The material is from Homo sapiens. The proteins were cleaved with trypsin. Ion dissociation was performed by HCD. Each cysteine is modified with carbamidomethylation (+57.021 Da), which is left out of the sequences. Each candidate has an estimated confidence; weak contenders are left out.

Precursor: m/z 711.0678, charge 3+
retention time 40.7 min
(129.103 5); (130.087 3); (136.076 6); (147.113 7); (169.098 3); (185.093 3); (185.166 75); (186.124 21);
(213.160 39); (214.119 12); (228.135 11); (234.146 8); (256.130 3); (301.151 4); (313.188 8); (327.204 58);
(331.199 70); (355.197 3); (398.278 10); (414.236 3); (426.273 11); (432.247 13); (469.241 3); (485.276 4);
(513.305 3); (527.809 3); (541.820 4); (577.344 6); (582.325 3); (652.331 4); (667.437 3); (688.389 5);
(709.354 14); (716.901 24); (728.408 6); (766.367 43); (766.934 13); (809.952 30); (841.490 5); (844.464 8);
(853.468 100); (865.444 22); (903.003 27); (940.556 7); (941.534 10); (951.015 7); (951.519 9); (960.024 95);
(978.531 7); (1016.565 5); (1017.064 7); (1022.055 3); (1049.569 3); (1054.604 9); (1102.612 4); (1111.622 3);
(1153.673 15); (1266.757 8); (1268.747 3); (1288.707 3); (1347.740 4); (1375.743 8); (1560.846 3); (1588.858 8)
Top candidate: VINVSSVGGRLAIVGGGYTPSK, 99%
Modifications: none
Precursor mass error: +0.9 ppm
Matched intensity: 84%
Protein: Dehydrogenase/reductase SDR family member 9 (DHRS9, Q9BPW9)
Location: 159-180
Species: Homo sapiens
Order not fixed by the main ion series: S6-V7, G9-R10, V14-G15, G17-Y18
Peak assignments: {"y1-H2O": 129.103, "y1-NH3": 130.087, "immonium Y": 136.076, "y1": 147.113, "PS internal": 185.093, "a2": 185.166, "NV-CO internal": 186.124, "b2": 213.160, "NV internal": 214.119, "IN internal": 228.135, "y2": 234.146, "NVS internal": 301.151, "y3-H2O": 313.188, "b3": 327.204, "y3": 331.199, "a4": 398.278, "y4-H2O": 414.236, "b4": 426.273, "y4": 432.247, "b10(2+)": 485.276, "b5": 513.305, "b11(2+)": 541.820, "b12(2+)": 577.344, "b6-H2O": 582.325, "y6": 652.331, "y14(2+)": 688.389, "y7": 709.354, "y15(2+)": 716.901, "y17(2+)": 809.952, "y18-H2O(2+)": 844.464, "y18(2+)": 853.468, "y9": 865.444, "y19(2+)": 903.003, "y20-H2O(2+)": 951.015, "y20-H2O(2+) isotope": 951.519, "y20(2+)": 960.024, "y10": 978.531, "y21(2+)": 1016.565, "y21(2+) isotope": 1017.064, "y11": 1049.569, "b12": 1153.673, "b13": 1266.757}